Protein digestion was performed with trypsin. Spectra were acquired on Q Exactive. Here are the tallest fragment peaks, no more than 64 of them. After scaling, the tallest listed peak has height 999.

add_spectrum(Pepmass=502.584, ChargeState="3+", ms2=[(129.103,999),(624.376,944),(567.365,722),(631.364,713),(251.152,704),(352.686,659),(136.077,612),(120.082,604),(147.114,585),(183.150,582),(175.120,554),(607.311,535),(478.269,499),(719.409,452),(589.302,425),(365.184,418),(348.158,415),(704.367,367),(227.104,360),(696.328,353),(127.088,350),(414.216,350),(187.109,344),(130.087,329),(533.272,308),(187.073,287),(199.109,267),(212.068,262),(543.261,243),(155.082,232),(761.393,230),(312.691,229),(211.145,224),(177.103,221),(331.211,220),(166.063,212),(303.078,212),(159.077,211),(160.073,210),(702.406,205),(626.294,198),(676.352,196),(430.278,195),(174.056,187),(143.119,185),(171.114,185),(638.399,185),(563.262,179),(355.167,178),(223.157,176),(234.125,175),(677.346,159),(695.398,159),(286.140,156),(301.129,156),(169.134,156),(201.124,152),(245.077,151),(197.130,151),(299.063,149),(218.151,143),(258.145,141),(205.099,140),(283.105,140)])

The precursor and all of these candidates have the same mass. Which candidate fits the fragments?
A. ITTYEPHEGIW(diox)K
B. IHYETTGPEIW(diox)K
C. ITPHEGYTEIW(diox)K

B = IHYETTGPEIW(diox)K.

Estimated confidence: 0.90
Assignments:
  129.103 y1-18
  130.087 y1-17
  136.077 imm. Y
  147.114 y1
  223.157 a2
  251.152 b2
  348.158 y2-17
  352.686 y5^2+
  365.184 y2
  414.216 b3
  478.269 y3
  543.261 b4
  589.302 y4-18
  607.311 y4
  626.294 b5-18
  704.367 y5
  761.393 y6